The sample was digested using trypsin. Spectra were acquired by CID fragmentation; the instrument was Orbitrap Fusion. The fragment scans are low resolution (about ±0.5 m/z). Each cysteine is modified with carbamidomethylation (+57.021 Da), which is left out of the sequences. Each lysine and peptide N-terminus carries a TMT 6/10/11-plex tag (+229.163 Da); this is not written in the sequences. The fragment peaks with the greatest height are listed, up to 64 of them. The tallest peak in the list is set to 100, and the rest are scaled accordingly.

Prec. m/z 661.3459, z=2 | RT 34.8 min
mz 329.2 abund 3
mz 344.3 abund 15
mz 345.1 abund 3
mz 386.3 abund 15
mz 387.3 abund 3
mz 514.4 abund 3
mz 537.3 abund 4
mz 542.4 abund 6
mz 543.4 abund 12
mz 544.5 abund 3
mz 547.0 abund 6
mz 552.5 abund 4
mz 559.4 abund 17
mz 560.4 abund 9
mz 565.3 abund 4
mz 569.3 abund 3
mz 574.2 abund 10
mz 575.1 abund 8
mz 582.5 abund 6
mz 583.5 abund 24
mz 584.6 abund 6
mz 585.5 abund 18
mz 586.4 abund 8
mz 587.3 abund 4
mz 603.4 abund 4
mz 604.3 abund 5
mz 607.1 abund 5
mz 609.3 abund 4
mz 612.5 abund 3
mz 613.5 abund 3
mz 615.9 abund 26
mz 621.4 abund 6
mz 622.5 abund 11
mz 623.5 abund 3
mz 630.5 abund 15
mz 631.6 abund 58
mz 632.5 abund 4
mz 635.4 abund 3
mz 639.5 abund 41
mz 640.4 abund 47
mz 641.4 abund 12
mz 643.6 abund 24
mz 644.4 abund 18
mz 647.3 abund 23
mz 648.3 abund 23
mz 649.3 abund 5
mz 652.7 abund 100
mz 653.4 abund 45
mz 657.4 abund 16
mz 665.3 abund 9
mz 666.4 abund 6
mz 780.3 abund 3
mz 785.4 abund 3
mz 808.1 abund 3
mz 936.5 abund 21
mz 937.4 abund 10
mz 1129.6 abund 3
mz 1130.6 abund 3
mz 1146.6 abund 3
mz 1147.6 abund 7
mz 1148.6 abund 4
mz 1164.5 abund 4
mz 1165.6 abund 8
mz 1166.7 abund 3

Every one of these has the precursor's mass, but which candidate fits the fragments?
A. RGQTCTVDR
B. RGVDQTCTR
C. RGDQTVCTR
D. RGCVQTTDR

B
How many b and y ions match? 4 for A, 11 for B, 4 for C and 5 for D.

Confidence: 95%
Fragment assignments: 652.7: p-H2O^2 | 640.4: b4-NH3 | 639.5: b4-H2O | 647.3: y5-H2O | 936.5: y8 | 657.4: b4 | 386.3: b1 | 641.4: b4-NH3 M+1 | 937.4: y8 M+1 | 665.3: y5 | 1147.6: b8 | 542.4: b3 | 537.3: y4 | 1148.6: b8 M+1 | 387.3: b1 M+1 | 1129.6: b8-H2O | 780.3: y6 | 785.4: b5 | 514.4: a3